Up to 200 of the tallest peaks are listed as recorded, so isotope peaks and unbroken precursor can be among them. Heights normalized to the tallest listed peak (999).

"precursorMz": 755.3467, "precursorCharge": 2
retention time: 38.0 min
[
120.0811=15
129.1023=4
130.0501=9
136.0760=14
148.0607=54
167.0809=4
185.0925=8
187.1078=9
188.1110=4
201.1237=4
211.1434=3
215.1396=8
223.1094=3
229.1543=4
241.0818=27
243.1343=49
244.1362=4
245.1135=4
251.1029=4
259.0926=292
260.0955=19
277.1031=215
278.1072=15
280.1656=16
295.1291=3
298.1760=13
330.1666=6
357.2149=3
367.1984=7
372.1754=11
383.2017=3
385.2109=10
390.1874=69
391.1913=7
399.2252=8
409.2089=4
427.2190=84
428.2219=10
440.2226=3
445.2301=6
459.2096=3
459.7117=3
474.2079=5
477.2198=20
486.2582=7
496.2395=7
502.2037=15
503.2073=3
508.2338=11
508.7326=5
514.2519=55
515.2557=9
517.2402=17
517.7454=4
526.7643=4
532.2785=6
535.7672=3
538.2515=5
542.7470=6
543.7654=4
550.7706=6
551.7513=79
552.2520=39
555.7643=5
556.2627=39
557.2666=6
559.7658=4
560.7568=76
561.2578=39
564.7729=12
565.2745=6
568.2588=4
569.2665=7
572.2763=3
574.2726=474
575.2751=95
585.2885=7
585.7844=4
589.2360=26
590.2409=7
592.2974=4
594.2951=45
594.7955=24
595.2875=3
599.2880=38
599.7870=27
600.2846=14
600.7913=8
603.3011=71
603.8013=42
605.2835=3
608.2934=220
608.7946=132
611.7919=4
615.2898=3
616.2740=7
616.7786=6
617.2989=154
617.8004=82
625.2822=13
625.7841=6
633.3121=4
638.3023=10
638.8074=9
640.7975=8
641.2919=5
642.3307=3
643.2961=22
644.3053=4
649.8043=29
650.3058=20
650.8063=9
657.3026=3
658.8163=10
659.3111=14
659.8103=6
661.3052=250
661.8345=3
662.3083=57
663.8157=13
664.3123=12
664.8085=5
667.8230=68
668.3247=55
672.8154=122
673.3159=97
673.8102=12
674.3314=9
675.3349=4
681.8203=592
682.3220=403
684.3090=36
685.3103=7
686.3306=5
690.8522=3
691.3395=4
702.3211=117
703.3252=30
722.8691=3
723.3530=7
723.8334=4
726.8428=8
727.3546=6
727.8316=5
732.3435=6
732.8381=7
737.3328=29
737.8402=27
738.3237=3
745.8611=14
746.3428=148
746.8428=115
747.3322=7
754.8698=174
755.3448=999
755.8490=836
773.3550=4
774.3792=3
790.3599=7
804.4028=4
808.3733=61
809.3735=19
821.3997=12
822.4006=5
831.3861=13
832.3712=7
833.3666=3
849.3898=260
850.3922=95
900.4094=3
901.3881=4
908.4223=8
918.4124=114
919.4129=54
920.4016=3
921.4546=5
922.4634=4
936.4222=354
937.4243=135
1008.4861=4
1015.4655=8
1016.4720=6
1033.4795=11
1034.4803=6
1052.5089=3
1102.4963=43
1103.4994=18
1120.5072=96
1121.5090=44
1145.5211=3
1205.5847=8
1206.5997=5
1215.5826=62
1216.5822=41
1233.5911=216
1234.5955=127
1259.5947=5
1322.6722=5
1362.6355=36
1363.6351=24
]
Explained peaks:
y1	148.06
y2	277.10
y3	390.19
y4	477.22
y5	574.27
y6	661.31
y7	808.37
y8	921.45
y9	1008.49
y11	1259.59
b2	251.10
b4	502.20
b5	589.24
b6	702.32
b7	849.39
b8	936.42
b9	1033.48
b9++	517.24
b10	1120.51
b10++	560.76
b11	1233.59
b11++	617.30
b12	1362.64
b12++	681.82
y1-H2O	130.05
y2-H2O	259.09
y3-H2O	372.18
y4-H2O	459.21
y5-H2O	556.26
y6-H2O	643.30
y7-H2O	790.36
b6-H2O	684.31
b7-H2O	831.39
b7-NH3	832.37
b8-H2O	918.41
b8-H2O++	459.71
b9-H2O	1015.47
b9-H2O++	508.23
b10-H2O	1102.50
b10-H2O++	551.75
b11-H2O	1215.58
b11-H2O++	608.29
b12-H2O++	672.82
a2	223.11
a4	474.21
a6	674.33
a7	821.40
a8	908.42
parent-H2O++	746.34
parent++	755.34
int(SP-H2O)	167.08
int(SP)	185.09
int(SI)	201.12
int(LE-CO)	215.14
int(LE)	243.13
int(PSL-H2O)	280.17
int(PSL)	298.18
int(SLE)	330.17
int(SPSL)	385.21
int(PSLE)	427.22
imm(F)	120.08
imm(Y)	136.08
int(LE) 13C	244.14
y2-H2O 13C	260.10
y2 13C	278.11
y3 13C	391.19
int(PSLE) 13C	428.22
b4 13C	503.21
b9-H2O++ 13C	508.73
b9++ 13C	517.75
b10-H2O++ 13C	552.25
y5-H2O 13C	557.27
b10++ 13C	561.26
y5 13C	575.28
b5 13C	590.24
b11-H2O++ 13C	608.79
b11++ 13C	617.80
y6-H2O 13C	644.31
y6 13C	662.31
b12-H2O++ 13C	673.32
a6 13C	675.33
b12++ 13C	682.32
b6-H2O 13C	685.31
b6 13C	703.33
parent-H2O++ 13C	746.84
parent++ 13C	755.85
y7 13C	809.37
a7 13C	822.40
b7 13C	850.39
b8-H2O 13C	919.41
y8 13C	922.46
b8 13C	937.42
b9-H2O 13C	1016.47
b9 13C	1034.48
b10-H2O 13C	1103.50
b10 13C	1121.51
b11-H2O 13C	1216.58
b11 13C	1234.60
b12 13C	1363.64
Leading candidate: YSNHSIFSPSLEE
P(correct): 0.99
PTMs: none | Formula: C67H96N16O24 | Calculated monoisotopic mass: 1508.6783 Da | Share of listed intensity explained: 87%

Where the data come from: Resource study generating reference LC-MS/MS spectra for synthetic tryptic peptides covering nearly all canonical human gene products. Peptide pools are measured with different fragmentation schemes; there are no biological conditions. Conditions of this sample: run type: standard. Precursors were fragmented using HCD. Origin: chemical peptide synthesis.